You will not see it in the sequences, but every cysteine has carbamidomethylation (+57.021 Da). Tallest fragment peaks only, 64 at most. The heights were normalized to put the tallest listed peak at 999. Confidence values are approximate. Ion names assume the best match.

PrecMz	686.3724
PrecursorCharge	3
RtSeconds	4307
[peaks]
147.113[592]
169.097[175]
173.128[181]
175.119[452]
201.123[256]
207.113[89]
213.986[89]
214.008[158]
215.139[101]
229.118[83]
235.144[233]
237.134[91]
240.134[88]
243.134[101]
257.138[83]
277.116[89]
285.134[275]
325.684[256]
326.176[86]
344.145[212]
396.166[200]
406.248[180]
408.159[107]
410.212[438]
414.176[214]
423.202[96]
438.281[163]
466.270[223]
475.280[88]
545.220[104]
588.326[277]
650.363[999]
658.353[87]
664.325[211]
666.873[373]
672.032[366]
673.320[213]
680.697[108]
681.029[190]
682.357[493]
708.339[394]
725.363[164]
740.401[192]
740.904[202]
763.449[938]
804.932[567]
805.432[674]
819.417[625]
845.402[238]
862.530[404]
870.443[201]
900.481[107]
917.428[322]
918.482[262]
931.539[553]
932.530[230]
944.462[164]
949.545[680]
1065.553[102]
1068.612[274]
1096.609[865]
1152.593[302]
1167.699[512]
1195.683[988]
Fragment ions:
  147.113 y1
  169.097 b2
  201.123 DI-CO internal
  229.118 DI internal
  237.134 VH internal
  257.138 HF-CO internal
  277.116 FE internal
  285.134 HF internal
  325.684 b6++
  396.166 HFE-H2O internal
  408.159 FEM internal
  414.176 HFE internal
  423.202 y6-NH3++
  438.281 b4
  466.270 b9-H2O++
  475.280 b9++
  545.220 HFEM internal
  650.363 b6
  658.353 b12-NH3++
  666.873 b12++
  680.697 prec-NH3+++
  681.029 prec-NH3+++ isotope
  708.339 y5-NH3
  725.363 y5
  740.401 b13++
  740.904 b13++ isotope
  763.449 b7
  804.932 b14++
  805.432 b14++ isotope
  845.402 y6-NH3
  870.443 b15++
  931.539 b9-H2O
  932.530 b9-NH3
  944.462 y7-NH3
  949.545 b9
  1068.612 a10
  1096.609 b10
  1195.683 b11
Candidates: {"APIRPDIVSFVHFEMK[+43.0058]K": "moderate", "APIRPDIVSFVHFEMKK[+43.0058]": "very weak"}
Positional isomers that this scan does not fully resolve.

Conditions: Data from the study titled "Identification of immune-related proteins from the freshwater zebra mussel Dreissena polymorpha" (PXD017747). The sample under study is from Dreissena polymorpha. Digestion: trypsin. Instrument | Q Exactive HF.